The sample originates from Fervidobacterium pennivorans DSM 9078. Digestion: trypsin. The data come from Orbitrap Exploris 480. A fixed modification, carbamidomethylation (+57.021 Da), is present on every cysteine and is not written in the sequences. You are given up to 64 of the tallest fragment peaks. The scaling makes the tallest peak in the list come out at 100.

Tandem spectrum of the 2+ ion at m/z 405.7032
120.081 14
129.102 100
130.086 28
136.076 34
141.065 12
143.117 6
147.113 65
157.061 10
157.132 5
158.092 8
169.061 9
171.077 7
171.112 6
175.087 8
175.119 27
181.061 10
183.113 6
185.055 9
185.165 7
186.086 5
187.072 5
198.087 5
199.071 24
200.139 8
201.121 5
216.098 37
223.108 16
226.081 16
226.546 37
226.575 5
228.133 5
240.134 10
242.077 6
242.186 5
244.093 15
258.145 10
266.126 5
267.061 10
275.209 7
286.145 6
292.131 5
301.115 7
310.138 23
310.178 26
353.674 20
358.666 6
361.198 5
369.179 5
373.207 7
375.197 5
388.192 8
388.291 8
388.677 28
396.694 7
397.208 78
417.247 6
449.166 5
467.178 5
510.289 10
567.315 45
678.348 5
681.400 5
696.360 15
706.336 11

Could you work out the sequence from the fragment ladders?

Precursor m/z 405.7032, charge 2+, neutral mass 809.392 Da.

We read the y series from the C-terminus, starting from water plus a proton (19.018):
y1 147.113: +128.095 = K
y2 310.178: +163.065 = Y
y3 397.208: +87.030 = S
y4 510.289: +113.081 = L/I
y5 567.315: +57.026 = G
y6 696.360: +129.045 = E
Remainder from the last y ion to MH+: 114.04 = N

The b-ion series, read from the N-terminus, with a start of 1.007 (one proton):
b2 244.093: +243.086 = a gap (could be D + Q, or E + N, or G + W, in either order)
b3 301.115: +57.022 = G

Match = NEGISYK, mass (calc.) = 809.392 Da. The masses do not tell L from I, so that choice is not read from the ladders.

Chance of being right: 99%
Matched peaks: 129.10 -> y1-H2O, 397.21 -> y3, 147.11 -> y1, 567.32 -> y5, 216.10 -> a2, 136.08 -> immonium Y, 130.09 -> y1-NH3, 310.18 -> y2, 226.08 -> b2-H2O, 244.09 -> b2, 696.36 -> y6, 258.15 -> internal GIS, 240.13 -> internal GIS-H2O, 510.29 -> y4, 169.06 -> internal EG-H2O, 396.69 -> precursor-H2O++, 301.12 -> b3, 143.12 -> internal GI-CO, 171.11 -> internal GI, 187.07 -> internal EG, 678.35 -> y6-H2O